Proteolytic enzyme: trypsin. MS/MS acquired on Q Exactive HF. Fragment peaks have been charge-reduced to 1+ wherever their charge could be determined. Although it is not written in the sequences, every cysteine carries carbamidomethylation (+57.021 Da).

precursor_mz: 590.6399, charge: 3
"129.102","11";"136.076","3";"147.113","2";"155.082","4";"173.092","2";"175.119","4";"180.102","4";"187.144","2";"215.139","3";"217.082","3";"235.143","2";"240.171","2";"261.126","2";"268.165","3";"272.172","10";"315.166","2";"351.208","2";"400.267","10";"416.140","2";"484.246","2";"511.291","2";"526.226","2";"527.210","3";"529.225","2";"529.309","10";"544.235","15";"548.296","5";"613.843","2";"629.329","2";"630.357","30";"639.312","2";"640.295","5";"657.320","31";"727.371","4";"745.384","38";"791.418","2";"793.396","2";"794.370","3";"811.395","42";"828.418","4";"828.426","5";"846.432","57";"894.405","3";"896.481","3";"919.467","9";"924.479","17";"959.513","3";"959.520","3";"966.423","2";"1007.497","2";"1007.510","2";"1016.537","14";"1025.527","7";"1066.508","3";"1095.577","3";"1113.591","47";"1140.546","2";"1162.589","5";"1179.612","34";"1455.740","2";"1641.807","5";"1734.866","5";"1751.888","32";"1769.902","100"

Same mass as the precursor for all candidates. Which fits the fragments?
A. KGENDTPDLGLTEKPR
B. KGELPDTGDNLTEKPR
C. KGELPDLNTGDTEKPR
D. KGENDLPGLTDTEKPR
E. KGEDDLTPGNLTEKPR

Best fit: D
Ion types: b and y; matched: 11 for A, 9 for B, 11 for C, 20 for D and 9 for E.

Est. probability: 0.99
Annotated peaks: 155.082: internal PG, 175.119: y1, 187.144: internal LT-CO, 215.139: internal LT, 217.082: internal TD, 268.165: internal LPG, 272.172: y2, 315.166: b3, 400.267: y3, 416.140: internal GEND, 526.226: b5-H2O, 527.210: b5-NH3, 529.309: y4, 544.235: b5, 548.296: y10-H2O 2+, 613.843: y11 2+, 629.329: a6, 630.357: y5, 639.312: b6-H2O, 640.295: b6-NH3, 657.320: b6, 727.371: y6-H2O, 745.384: y6, 794.370: b8-NH3, 811.395: b8, 828.418: y7-H2O, 846.432: y7, 896.481: a9, 924.479: b9, 959.513: y8, 1007.510: b10-H2O, 1016.537: y9, 1025.527: b10, 1095.577: y10-H2O, 1113.591: y10, 1140.546: b11, 1455.740: y13, 1641.807: y15, 1769.902: p